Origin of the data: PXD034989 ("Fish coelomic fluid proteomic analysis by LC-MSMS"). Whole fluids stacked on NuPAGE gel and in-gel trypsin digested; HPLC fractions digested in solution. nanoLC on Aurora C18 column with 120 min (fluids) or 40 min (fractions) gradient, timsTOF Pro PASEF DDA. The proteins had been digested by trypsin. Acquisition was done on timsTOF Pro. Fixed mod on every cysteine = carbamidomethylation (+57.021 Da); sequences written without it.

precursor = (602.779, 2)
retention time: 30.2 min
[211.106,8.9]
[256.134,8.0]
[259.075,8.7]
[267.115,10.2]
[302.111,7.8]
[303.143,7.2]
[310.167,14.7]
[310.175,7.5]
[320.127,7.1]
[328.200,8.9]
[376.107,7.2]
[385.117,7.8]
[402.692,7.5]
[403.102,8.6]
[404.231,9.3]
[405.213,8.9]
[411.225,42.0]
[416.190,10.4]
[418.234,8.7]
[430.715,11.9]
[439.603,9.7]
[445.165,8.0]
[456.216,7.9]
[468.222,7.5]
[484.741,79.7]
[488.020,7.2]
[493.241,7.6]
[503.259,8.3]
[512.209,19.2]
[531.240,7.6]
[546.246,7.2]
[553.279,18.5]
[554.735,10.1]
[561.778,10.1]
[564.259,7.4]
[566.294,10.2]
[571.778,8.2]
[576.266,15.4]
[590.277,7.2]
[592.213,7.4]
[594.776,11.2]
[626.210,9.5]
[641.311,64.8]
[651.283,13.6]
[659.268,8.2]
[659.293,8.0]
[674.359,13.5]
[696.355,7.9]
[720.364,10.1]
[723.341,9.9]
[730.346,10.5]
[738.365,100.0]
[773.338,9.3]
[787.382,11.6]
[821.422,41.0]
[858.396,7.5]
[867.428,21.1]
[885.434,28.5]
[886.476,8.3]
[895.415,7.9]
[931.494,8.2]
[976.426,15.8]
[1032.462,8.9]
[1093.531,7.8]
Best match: ATM[Oxidation]FPTETYK (firm, 99%)
Modified residues: oxidation on M3; Calculated monoisotopic mass: 1203.5482 Da; Explained intensity: 32%; Backbone bonds with an ion: 6 of 9; Order taken from the database: A1-T2, T6-E7, Y9-K10
Interpreted peaks: 310.175 y2, 411.225 y3, 641.311 y5, 738.365 y6, 885.434 y7, 1032.462 y8, 320.127 b3, 720.364 y6-H2O, 867.428 y7-H2O, 546.246 b5-H2O